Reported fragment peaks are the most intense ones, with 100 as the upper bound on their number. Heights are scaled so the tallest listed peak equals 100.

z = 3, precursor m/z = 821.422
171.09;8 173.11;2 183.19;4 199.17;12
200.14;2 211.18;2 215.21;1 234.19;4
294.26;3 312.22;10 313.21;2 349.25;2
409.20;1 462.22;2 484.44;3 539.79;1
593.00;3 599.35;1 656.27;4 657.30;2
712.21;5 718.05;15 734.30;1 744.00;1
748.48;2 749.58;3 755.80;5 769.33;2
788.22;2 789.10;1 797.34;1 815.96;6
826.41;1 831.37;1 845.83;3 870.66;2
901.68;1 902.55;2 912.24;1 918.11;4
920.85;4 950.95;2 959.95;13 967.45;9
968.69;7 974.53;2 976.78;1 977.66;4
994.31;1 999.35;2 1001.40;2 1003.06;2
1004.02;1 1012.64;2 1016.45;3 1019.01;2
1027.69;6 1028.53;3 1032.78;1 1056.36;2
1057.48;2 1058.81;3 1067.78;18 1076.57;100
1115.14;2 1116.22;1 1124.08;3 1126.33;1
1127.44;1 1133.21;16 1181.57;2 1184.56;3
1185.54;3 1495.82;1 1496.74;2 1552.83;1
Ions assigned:
- 234.19: y2
- 462.22: y4
- 656.27: y6
- 967.45: y9
- 484.44: y9++
- 1027.69: y18++
- 718.05: y19+++
- 199.17: b2
- 312.22: b3
- 1115.14: b20++
- 1067.78: y19-NH3++
- 294.26: b3-H2O
- 171.09: a2
- 657.30: y6 M+1
Likeliest peptide: TPLPTLNERDTEQPTLGHLDSK - 99%
PTMs: none
Chemical formula: C105H172N30O38
Backbone bonds with an ion: 7 of 21
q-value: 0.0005

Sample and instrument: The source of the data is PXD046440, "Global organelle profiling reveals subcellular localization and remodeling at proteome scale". The study covers Homo sapiens and Human coronavirus OC43. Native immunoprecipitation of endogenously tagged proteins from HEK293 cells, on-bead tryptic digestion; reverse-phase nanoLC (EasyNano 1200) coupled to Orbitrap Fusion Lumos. The sample: strain: HEK293; material: cells. Proteins were cut into peptides with trypsin. Mass spectrometer: Orbitrap Fusion Lumos. Fragmentation method: HCD. Expect fragment mass errors of up to 0.5 m/z.